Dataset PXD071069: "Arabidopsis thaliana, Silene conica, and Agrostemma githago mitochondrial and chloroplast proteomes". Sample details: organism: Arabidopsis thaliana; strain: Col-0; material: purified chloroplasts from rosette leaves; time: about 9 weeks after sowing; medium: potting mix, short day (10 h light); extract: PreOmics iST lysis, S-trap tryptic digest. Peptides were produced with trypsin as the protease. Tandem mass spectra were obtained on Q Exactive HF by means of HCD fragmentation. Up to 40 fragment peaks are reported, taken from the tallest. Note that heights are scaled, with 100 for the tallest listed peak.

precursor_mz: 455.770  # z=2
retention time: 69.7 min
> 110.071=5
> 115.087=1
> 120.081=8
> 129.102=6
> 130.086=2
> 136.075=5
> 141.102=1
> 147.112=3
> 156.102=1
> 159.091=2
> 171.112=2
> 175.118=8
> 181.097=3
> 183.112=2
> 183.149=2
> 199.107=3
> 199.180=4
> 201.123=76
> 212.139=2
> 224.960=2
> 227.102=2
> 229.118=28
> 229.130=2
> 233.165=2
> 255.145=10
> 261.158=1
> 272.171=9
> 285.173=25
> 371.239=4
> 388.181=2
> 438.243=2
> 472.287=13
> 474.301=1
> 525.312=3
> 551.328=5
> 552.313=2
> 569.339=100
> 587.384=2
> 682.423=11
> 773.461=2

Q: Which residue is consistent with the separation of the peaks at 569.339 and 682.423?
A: Observed difference: 113.084. Matching residue: leucine or isoleucine (L/I). Residue mass: 113.084.

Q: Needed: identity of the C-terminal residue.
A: Arginine (R)

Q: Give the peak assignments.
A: 171.11 [int. PT-CO]; 175.12 [y1]; 181.10 [int. PT-H2O]; 199.11 [int. PT]; 201.12 [a2]; 229.12 [b2]; 255.15 [y2-NH3]; 272.17 [y2]; 285.17 [y5²⁺]; 371.24 [y3]; 472.29 [y4]; 551.33 [y5-H2O]; 552.31 [y5-NH3]; 569.34 [y5]; 682.42 [y6]

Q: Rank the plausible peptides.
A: DIIPTVPR, almost certain, 99%

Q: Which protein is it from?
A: (thale cress) hypothetical protein (AT9943_LOCUS15482, A0A7G2EWY0, Arabidopsis thaliana), residues 734 to 741 (shared; other genes: 5).